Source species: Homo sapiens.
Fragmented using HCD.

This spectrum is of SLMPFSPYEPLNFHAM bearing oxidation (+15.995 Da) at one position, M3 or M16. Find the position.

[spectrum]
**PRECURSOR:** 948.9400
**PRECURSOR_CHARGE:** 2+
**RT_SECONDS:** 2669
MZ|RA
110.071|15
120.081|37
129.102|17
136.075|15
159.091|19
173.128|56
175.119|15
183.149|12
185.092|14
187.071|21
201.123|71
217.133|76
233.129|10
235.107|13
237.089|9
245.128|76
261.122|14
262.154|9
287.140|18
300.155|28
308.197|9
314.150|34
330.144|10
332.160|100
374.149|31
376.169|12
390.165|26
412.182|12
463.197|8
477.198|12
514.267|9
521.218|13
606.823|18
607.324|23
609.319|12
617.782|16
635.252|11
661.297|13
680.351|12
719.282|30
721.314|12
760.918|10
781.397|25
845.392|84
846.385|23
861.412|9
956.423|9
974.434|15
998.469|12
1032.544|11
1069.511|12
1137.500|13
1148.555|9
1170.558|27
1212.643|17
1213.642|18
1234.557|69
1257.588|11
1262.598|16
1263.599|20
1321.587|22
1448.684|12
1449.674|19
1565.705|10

Modification site M16, peptide SLMPFSPYEPLNFHAM[Oxidation]. When tested against b3 at 332.160, y7 at 845.392 and y10 at 1234.557, the placement at M16 holds and the placement at M3 does not.

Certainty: 0.99
Peak annotations: imm. H = 110.071 | imm. F = 120.081 | imm. Y = 136.075 | a2 = 173.128 | int. SP = 185.092 | b2 = 201.123 | int. PF-CO = 217.133 | int. PY-CO = 233.129 | int. FS = 235.107 | y2 = 237.089 | int. PF = 245.128 | int. PY = 261.122 | b3-H2O = 314.150 | b3 = 332.160 | y3 = 374.149 | int. MPF = 376.169 | int. PYE = 390.165 | int. MPFS = 463.197 | int. SPYE = 477.198 | y4 = 521.218 | y10²⁺ = 617.782 | y5 = 635.252 | y11²⁺ = 661.297 | int. PLNFHA = 680.351 | int. PFSPYE = 721.314 | y7-CH4SO = 781.397 | y7 = 845.392 | y8-H2O = 956.423 | y8 = 974.434 | y9 = 1137.500 | y10-CH4SO = 1170.558 | y10 = 1234.557 | y11-CH4SO = 1257.588 | b11 = 1262.598 | b11 iso1 = 1263.599 | y11 = 1321.587 | y13 = 1565.705